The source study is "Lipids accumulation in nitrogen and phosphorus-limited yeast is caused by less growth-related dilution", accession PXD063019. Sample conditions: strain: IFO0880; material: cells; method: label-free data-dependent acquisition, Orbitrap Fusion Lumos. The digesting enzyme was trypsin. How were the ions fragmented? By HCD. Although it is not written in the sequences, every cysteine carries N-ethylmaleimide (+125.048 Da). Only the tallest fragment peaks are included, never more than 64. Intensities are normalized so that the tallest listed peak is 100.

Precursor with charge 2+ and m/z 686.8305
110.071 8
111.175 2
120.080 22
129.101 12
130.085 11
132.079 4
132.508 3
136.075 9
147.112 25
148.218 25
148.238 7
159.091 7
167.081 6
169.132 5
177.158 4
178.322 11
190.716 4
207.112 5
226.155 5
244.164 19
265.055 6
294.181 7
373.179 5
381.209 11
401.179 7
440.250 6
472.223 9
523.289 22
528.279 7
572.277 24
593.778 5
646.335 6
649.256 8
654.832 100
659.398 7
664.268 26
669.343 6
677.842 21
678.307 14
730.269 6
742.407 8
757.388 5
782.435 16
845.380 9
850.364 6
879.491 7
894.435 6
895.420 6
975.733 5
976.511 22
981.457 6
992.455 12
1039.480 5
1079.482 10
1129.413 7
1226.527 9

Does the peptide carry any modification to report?
Yes, specifically oxidation on M4.

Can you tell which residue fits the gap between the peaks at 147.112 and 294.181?
A residue mass of 147.068, that of phenylalanine (F), matches the observed gap of 147.069.

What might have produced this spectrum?
1. REDM(+15.99)TPVFSFK - 0.99

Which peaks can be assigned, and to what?
120.080 = imm(F); 129.101 = y1-H2O; 130.085 = y1-NH3; 147.112 = y1; 294.181 = y2; 373.179 = a3; 381.209 = y3; 401.179 = b3; 528.279 = y4; 649.256 = b5; 654.832 = precursor-CH4SO++; 678.307 = precursor-NH3++; 845.380 = b7; 992.455 = b8; 1079.482 = b9; 1226.527 = b10

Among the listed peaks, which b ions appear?
b3, b5, b7, b8, b9 and b10.